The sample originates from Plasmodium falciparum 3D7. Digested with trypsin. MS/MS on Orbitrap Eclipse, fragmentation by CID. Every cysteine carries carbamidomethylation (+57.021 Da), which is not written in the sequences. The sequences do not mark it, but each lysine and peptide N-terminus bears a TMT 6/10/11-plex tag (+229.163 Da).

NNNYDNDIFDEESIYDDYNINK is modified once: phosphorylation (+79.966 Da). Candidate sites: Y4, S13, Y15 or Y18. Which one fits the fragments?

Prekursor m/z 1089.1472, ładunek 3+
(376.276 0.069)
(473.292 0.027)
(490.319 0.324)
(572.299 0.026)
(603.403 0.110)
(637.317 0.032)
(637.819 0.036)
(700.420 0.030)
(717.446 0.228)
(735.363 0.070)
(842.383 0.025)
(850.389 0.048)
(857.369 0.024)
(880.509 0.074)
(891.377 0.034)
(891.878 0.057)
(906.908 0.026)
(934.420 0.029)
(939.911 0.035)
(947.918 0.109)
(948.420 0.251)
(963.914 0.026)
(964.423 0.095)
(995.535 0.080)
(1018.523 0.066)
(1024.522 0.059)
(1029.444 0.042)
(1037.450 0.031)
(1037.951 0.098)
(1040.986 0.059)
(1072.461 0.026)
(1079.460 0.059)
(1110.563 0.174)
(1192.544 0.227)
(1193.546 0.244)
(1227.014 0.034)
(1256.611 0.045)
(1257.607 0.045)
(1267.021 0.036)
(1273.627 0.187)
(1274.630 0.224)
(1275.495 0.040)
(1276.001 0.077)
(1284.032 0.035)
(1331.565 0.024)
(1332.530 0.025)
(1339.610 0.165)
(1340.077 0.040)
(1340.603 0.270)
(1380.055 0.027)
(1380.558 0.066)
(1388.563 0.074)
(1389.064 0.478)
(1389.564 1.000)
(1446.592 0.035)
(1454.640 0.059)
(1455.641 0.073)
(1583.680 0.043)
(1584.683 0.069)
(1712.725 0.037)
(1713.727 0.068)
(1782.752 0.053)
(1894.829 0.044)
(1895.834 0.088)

Looking at y8^2+ at 637.317 and y8 at 1273.627, the match is with S13, not with Y15. The site that agrees with y6 at 995.535, y7 at 1110.563 and y8 at 1273.627 is S13 and not Y18. The evidence from b4 at 735.363, b8 at 1192.544 and b9 at 1339.610 fits S13 and not Y4. The modification lies on S13, hence NNNYDNDIFDEES[+79.9663]IYDDYNINK.

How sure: 0.99
Assignments: {"490.319": "y2", "1193.546": "b8 M+1", "717.446": "y4", "1192.544": "b8", "1274.630": "y8 M+1", "1273.627": "y8", "1110.563": "y7", "1339.610": "b9", "603.403": "y3", "1895.834": "b14-H3PO4 M+1", "995.535": "y6", "880.509": "y5", "1455.641": "b10 M+1", "735.363": "b4", "1584.683": "b11 M+1", "376.276": "y1", "1713.727": "b12 M+1", "1454.640": "b10", "1079.460": "b7", "850.389": "b5", "1257.607": "y8-NH3 M+1", "1256.611": "y8-NH3", "1894.829": "b14-H3PO4", "1583.680": "b11", "1712.725": "b12", "637.819": "y8^2+ M+1", "637.317": "y8^2+", "1037.450": "y14^2+", "700.420": "y4-NH3", "473.292": "y2-NH3", "963.914": "y13^2+", "572.299": "b3"}